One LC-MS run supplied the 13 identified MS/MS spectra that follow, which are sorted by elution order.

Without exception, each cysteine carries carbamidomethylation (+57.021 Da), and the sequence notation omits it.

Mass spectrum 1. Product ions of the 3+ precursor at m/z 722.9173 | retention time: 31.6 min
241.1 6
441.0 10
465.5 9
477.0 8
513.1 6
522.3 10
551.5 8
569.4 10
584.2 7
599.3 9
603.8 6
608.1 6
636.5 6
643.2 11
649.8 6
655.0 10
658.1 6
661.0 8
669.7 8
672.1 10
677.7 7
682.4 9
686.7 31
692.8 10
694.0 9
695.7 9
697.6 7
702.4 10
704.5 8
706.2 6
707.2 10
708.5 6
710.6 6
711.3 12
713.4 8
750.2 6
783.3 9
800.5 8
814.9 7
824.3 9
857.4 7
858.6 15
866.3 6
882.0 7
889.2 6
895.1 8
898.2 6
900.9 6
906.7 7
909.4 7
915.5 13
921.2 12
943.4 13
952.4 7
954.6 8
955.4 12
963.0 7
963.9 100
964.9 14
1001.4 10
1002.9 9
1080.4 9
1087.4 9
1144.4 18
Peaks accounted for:
y(5) 522.3
b(11)^2+ 569.4
y(12)-H2O^2+ 599.3
b(12)-H2O^2+ 603.8
b(13)^2+ 692.8
y(7) 783.3
y(8) 943.4
b(8) 952.4
y(19)-H2O^2+ 1001.4
b(10) 1080.4
y(10) 1087.4
y(11) 1144.4
Suggested sequence: M(+15.99)DPNCSCAAGGSCTCAGSCK 0.90
Modifications: oxidation on M1
Explained intensity: 18%
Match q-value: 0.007
Protein: Metallothionein-2 (MT2A, Q9XST5)
Neutral mass: 2165.730 Da
Order not shown by the fragments: M1-A8, T14-C15, A16-K20

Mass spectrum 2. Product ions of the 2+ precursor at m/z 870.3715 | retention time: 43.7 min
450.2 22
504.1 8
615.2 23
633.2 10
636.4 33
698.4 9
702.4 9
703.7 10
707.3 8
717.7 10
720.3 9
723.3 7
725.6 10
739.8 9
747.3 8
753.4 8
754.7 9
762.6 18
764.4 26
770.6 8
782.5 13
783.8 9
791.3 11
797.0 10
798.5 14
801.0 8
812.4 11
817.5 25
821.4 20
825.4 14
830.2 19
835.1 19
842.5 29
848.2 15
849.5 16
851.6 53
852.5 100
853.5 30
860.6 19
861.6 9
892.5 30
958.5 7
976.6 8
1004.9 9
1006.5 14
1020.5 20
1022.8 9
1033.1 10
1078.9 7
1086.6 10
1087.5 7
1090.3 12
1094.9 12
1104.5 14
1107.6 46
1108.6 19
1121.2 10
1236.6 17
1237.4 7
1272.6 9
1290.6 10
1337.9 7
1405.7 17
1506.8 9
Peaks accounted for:
y(4) 450.2
b(6)-H2O 615.2
b(6) 633.2
y(5) 636.4
b(7) 720.3
y(6)-NH3 747.3
y(6) 764.4
y(14)^2+ 835.1
b(8) 848.2
y(7) 892.5
b(9)-H2O 958.5
b(9) 976.6
y(8) 1020.5
b(10)-H2O 1086.6
b(10) 1104.5
y(9) 1107.6
y(9) iso1 1108.6
y(10) 1236.6
y(10) iso1 1237.4
b(11)-H2O 1272.6
b(11) 1290.6
b(12) 1405.7
b(13) 1506.8
Suggested sequence: ASEDTESQQQWDTSK 0.99
Modifications: none
Explained intensity: 38%
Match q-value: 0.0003
Neutral mass: 1738.728 Da
Order not shown by the fragments: S2-T5, S14-K15

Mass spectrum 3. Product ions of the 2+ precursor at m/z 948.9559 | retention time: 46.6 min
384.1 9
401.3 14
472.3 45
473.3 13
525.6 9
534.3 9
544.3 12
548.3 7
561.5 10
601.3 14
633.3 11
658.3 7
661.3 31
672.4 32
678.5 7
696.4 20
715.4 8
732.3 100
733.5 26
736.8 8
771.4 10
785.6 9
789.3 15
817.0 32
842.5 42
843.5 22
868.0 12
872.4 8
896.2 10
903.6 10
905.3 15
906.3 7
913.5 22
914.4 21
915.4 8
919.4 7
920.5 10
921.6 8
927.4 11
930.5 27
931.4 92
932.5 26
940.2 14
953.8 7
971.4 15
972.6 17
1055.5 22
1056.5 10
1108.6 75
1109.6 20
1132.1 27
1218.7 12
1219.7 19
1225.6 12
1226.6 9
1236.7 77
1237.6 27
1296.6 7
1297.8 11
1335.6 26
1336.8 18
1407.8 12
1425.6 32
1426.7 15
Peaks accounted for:
y(4) 472.3
y(4) iso1 473.3
a(4) 534.3
b(4)-H2O 544.3
y(5) 601.3
a(5) 633.3
b(5) 661.3
y(6) 672.4
b(6)-H2O 771.4
y(7) 785.6
b(6) 789.3
y(14)^2+ 817.0
y(8) 842.5
y(8) iso1 843.5
precursor-H2O^2+ 940.2
y(9) 971.4
b(8) 1055.5
b(8) iso1 1056.5
y(10) 1108.6
y(10) iso1 1109.6
y(11)-H2O 1218.7
b(10) 1225.6
b(10) iso1 1226.6
y(11) 1236.7
y(11) iso1 1237.6
b(11) 1296.6
y(12) 1335.6
y(12) iso1 1336.8
b(12) 1425.6
b(12) iso1 1426.7
Suggested sequence: YTCHVQHEGLAEPVTR 0.99
Modifications: only the fixed ones
Explained intensity: 53%
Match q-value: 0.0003
Neutral mass: 1895.897 Da
Order not shown by the fragments: Y1-T2, C3-H4, P13-R16

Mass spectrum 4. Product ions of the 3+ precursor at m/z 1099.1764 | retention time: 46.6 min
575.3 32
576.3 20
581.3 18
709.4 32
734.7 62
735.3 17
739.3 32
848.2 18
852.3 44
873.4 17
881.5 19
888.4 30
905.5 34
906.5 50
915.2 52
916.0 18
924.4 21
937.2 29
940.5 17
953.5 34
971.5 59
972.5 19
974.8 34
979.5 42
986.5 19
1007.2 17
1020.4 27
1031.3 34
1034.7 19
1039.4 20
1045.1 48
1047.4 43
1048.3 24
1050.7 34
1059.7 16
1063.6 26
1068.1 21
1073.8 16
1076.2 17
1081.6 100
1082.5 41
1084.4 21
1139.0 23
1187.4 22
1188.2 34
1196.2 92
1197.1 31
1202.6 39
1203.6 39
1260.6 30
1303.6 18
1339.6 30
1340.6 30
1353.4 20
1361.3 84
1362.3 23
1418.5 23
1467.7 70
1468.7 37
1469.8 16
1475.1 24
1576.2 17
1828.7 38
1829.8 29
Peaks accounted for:
y(5) 575.3
b(14)^2+ 734.7
b(9) 873.4
y(8) or b(18)^2+ 905.5
y(17)^2+ 915.2
b(19)-H2O^2+ 953.5
y(26)^3+ 974.8
y(9) 1020.4
b(20)^2+ 1031.3
y(19)^2+ 1047.4
b(30)^3+ 1050.7
b(22)^2+ 1139.0
b(23)^2+ 1196.2
b(12) 1202.6
y(23)-H2O^2+ or b(24)^2+ 1260.6
b(25)^2+ 1303.6
b(13) 1339.6
b(13) iso1 1340.6
b(26)^2+ 1361.3
b(27)^2+ 1418.5
b(14) 1467.7
b(14) iso1 1468.7
b(28)^2+ 1475.1
y(17) 1828.7
y(17) iso1 1829.8
Suggested sequence: TGGASDLRDVTEHKPSASNHSQDQSDNLSNK 0.90
Modifications: none
Explained intensity: 47%
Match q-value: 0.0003
Neutral mass: 3294.507 Da
Order not shown by the fragments: T1-S5, D6-D9, V10-E12, P15-H20, S21-Q22, Q24-S25, S29-N30

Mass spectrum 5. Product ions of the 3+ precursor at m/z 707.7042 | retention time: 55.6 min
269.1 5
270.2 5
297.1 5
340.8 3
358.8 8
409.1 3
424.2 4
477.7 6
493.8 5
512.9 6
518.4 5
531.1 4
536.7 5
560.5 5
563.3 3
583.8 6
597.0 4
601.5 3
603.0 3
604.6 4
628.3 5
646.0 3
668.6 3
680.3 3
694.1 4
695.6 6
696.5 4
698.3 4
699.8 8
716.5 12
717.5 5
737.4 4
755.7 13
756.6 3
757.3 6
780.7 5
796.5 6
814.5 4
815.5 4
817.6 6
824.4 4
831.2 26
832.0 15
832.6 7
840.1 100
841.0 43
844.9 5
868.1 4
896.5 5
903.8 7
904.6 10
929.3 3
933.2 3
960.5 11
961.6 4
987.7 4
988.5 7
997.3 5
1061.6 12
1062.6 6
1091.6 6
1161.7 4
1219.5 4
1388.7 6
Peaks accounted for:
y(6)^2+ 358.8
b(14)^2+ 646.0
y(6) 716.5
y(6) iso1 717.5
b(9)-H2O 737.4
y(14)^2+ or b(9) 755.7
y(7)-NH3 814.5
y(16)-H2O^2+ or y(7) 831.2
y(16)^2+ 840.1
y(8) 960.5
y(8) iso1 961.6
y(9) 1061.6
y(9) iso1 1062.6
b(13) 1161.7
Suggested sequence: GGTVKPASGFSATEDAQTLRK 0.99
Modifications: none
Explained intensity: 42%
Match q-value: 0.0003
Protein: Annexin A4 (ANXA4, P50994)
Neutral mass: 2120.091 Da
Order not shown by the fragments: G1-K5, P6-A12, A16-K21

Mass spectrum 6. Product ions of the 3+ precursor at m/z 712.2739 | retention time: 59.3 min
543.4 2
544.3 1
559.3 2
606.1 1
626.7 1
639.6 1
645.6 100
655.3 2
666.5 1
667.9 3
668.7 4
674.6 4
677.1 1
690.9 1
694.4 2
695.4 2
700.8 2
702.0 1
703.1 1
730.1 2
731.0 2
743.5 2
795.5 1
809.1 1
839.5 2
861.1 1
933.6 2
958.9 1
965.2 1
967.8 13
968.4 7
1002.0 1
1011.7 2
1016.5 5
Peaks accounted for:
y(9)^2+ 559.3
y(11)^2+ or y(16)^3+ 645.6
y(14)^2+ 839.5
y(16)^2+ 967.8
y(17)^2+ 1011.7
Suggested sequence: LSPCDLCGDDHGCSPCER 0.90
Modifications: only the fixed ones
Explained intensity: 67%
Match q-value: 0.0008
Protein: CD109 antigen (CD109, A0A5F4D8V4)
Neutral mass: 2133.800 Da
Order not shown by the fragments: P3-C4, D5-D9, D10-R18

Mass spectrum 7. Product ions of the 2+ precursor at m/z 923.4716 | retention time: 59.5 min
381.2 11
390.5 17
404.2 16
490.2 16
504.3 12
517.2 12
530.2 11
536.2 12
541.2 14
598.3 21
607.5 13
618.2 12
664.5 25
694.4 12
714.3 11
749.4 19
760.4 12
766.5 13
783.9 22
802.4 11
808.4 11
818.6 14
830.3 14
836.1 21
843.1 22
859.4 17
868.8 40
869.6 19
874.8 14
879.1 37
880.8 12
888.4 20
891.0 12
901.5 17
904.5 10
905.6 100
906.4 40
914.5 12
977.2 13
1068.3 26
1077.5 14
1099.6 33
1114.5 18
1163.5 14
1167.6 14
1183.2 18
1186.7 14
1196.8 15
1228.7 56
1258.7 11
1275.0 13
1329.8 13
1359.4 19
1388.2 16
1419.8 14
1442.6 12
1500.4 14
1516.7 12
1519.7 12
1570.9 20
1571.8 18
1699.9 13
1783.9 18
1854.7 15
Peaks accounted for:
y(4) 404.2
y(5) 517.2
b(5) 530.2
y(6) 618.2
y(17)-H2O^2+ 879.1
b(11) 1099.6
b(12) 1228.7
b(13) 1329.8
b(16) 1570.9
b(16) iso1 1571.8
b(17) 1699.9
Suggested sequence: ASQSRPNSSALETLGAEK 0.90
Modifications: none
Explained intensity: 20%
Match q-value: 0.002
Protein: non-specific serine/threonine protein kinase (STK10, A0A8C0PY59)
Neutral mass: 1844.929 Da
Order not shown by the fragments: A1-R5, P6-L11, G15-A16

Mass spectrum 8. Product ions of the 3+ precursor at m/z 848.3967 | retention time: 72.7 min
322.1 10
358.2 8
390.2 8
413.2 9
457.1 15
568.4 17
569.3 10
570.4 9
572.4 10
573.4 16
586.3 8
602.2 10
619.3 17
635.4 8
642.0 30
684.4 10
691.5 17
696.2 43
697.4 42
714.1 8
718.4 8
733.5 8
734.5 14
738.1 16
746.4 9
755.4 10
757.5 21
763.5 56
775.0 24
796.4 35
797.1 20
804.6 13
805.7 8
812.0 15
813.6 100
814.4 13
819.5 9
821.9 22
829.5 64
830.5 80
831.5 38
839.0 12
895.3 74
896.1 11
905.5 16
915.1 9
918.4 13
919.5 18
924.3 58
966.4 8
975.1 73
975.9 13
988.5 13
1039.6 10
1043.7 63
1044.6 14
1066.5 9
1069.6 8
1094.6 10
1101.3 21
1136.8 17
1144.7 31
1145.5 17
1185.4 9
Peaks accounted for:
y(6) 568.4
y(12)^2+ 642.0
y(13)^2+ 691.5
y(18)^3+ 696.2
y(19)^3+ or b(20)^3+ 734.5
b(13)^2+ 738.1
b(7) 755.4
y(20)^3+ 763.5
y(21)^3+ 796.4
y(15)^2+ 813.6
y(22)^3+ 829.5
y(16)^2+ 895.3
b(16)-H2O^2+ 915.1
b(8) 918.4
b(16)^2+ 924.3
y(17)^2+ 975.1
b(17)^2+ 988.5
y(18)^2+ 1043.7
y(10) 1069.6
y(19)^2+ or b(20)^2+ 1101.3
b(21)^2+ 1136.8
y(20)^2+ 1144.7
b(22)^2+ or y(21)-H2O^2+ 1185.4
Suggested sequence: GVVSDHCYPFVGREQDEAGPAPR 0.99
Modifications: only the fixed ones
Explained intensity: 56%
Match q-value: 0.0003
Protein: Tubulointerstitial nephritis antigen like 1 (TINAGL1, A0A8C0P6B8)
Neutral mass: 2542.168 Da
Order not shown by the fragments: S4-D5, P9-F10, G12-R13, E14-D16, A18-A21, P22-R23

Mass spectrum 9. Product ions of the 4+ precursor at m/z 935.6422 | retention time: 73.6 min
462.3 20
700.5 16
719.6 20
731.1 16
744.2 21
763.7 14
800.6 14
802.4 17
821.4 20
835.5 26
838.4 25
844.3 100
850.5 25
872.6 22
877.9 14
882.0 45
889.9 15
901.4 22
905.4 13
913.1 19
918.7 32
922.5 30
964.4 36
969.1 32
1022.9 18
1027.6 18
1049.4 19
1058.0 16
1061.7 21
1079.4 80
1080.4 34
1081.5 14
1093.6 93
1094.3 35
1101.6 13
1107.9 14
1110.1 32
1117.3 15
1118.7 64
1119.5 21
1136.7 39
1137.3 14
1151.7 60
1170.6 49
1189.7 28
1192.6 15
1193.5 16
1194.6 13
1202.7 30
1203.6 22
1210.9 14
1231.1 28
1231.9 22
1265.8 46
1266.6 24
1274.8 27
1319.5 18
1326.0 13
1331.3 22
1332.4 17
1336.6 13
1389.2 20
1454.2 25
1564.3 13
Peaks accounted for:
y(4) 462.3
a(7) or b(21)^3+ 802.4
y(7) 835.5
y(16)^2+ 889.9
y(8) 964.4
b(26)^3+ 969.1
b(18)^2+ or y(19)^2+ 1061.7
y(9) 1079.4
y(9) iso1 1080.4
b(29)^3+ 1093.6
b(19)^2+ 1118.7
b(30)^3+ 1136.7
y(10) 1192.6
b(21)-H2O^2+ 1193.5
b(21)^2+ 1202.7
b(22)^2+ 1231.1
b(23)-H2O^2+ 1265.8
b(23)^2+ 1274.8
y(12)-NH3 1319.5
b(24)^2+ 1331.3
y(12) 1336.6
Suggested sequence: CQPGYHSLTEAGCRPCSCNPAGSIDECNVETGR 0.90
Modifications: only the fixed ones
Explained intensity: 40%
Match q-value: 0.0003
Neutral mass: 3738.540 Da
Order not shown by the fragments: C1-S17, C18-N19, P20-A21, C27-V29, T31-R33

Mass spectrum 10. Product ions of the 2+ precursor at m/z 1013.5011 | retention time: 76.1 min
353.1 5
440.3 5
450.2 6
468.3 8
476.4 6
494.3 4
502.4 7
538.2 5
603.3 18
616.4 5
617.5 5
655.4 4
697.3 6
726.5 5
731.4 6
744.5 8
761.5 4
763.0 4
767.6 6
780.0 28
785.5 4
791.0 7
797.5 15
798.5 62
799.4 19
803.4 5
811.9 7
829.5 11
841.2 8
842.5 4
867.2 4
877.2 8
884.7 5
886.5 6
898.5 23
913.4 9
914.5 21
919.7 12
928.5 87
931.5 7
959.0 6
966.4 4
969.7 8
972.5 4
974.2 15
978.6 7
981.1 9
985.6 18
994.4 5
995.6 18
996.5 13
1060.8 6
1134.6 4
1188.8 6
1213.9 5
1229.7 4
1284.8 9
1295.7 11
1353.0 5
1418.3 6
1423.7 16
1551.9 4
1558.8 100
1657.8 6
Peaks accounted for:
a(5) 440.3
b(5)-H2O 450.2
b(5) 468.3
y(7) 603.3
a(7) 697.3
y(9) 731.4
y(16)^2+ 780.0
y(10)-NH3 785.5
y(17)^2+ 829.5
y(11)-H2O 913.4
y(11)-NH3 914.5
y(19)-H2O^2+ 919.7
y(19)^2+ 928.5
y(11) 931.5
b(9) 966.4
y(13) 1188.8
y(14)-NH3 1284.8
b(12) 1295.7
b(14) 1423.7
y(16) 1558.8
y(17) 1657.8
Suggested sequence: VAPTVPCLQEEAGAPSGGTGK 0.90
Modifications: only the fixed ones
Explained intensity: 50%
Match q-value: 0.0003
Protein: Pleckstrin homology and RhoGEF domain containing G3 (PLEKHG3, A0A8P0T076)
Neutral mass: 2024.988 Da
Order not shown by the fragments: V1-A2, P3-T4, P6-L8, E11-A12, G13-A14, P15-K21

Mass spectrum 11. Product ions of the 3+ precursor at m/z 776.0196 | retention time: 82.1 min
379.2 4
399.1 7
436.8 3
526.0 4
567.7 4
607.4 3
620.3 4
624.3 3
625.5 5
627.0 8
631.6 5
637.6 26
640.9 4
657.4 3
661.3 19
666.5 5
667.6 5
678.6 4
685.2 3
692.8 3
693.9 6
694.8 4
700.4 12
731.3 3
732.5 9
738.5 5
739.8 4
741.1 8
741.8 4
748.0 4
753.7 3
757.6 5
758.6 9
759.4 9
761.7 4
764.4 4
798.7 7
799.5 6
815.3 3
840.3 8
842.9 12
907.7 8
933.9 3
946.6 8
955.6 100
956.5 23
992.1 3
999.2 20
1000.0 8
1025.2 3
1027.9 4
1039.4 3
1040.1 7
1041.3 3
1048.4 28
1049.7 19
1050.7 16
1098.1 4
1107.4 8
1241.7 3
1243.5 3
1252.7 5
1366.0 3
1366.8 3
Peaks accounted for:
b(4)-H2O 399.1
y(5) 620.3
y(10)^2+ 624.3
y(16)^3+ 637.6
y(11)^2+ 692.8
y(18)^3+ 700.4
y(19)-H2O^3+ 732.5
b(16)^2+ 933.9
y(16)-H2O^2+ 946.6
y(16)^2+ 955.6
y(17)^2+ 999.2
b(18)^2+ 1048.4
y(18)^2+ 1049.7
y(19)^2+ 1107.4
Suggested sequence: IDTSPESPDHYLVDHCIDGR 0.99
Modifications: only the fixed ones
Explained intensity: 46%
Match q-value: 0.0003
Neutral mass: 2325.037 Da
Order not shown by the fragments: P5-D9, Y11-H15, I17-D18, G19-R20

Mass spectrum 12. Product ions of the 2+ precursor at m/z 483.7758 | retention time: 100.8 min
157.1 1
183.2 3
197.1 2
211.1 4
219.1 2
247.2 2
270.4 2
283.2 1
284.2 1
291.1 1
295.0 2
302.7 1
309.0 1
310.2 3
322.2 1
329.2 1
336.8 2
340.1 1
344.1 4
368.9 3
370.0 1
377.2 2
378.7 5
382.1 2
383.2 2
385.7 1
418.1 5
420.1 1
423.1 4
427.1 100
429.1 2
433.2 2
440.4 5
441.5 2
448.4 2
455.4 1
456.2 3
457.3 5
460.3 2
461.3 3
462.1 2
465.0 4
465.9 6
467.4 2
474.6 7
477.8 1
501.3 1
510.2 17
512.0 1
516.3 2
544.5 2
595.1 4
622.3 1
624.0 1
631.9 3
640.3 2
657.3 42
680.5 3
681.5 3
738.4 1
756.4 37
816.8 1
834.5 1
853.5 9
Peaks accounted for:
a(2) 183.2
b(2) 211.1
b(3) 310.2
y(6)^2+ 378.7
y(3) 423.1
y(7)^2+ 427.1
b(4) 457.3
y(4) 510.2
a(5) 516.3
y(5) 657.3
y(6) 756.4
y(7) 853.5
Suggested sequence: LPVFSTFR 0.99
Modifications: none
Explained intensity: 67%
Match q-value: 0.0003
Neutral mass: 965.537 Da
Order not shown by the fragments: T6-R8

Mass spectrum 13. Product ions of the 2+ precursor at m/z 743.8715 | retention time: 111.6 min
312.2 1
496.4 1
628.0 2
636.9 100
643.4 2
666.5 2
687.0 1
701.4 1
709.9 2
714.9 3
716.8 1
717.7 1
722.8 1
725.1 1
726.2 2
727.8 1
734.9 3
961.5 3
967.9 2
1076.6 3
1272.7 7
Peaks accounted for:
b(3) 312.2
y(11)-H2O^2+ 628.0
y(11)^2+ 636.9
y(5) 643.4
precursor-H2O^2+ 734.9
y(8) 961.5
y(9) 1076.6
y(11) 1272.7
Suggested sequence: TIPVDGNFFGYTR 0.99
Modifications: none
Explained intensity: 86%
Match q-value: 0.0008
Protein: aldehyde dehydrogenase (NAD(+)) (ALDH1A1, A0A8C0RUB5)
Neutral mass: 1485.728 Da
Order not shown by the fragments: T1-I2, G6-F8, F9-R13

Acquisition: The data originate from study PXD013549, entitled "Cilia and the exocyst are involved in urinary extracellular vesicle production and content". The sample was prepared from Canis lupus familiaris. Sample details: strain: MDCK; material: extracellular vesicles from conditioned medium; medium: MEM with 5% exosome-depleted FBS; extract: ultracentrifugation pellet, tryptic digest. Protease for the digest: trypsin. The mass spectrometer used for acquisition was LTQ Orbitrap Elite. Fragment tolerance: 0.5 m/z.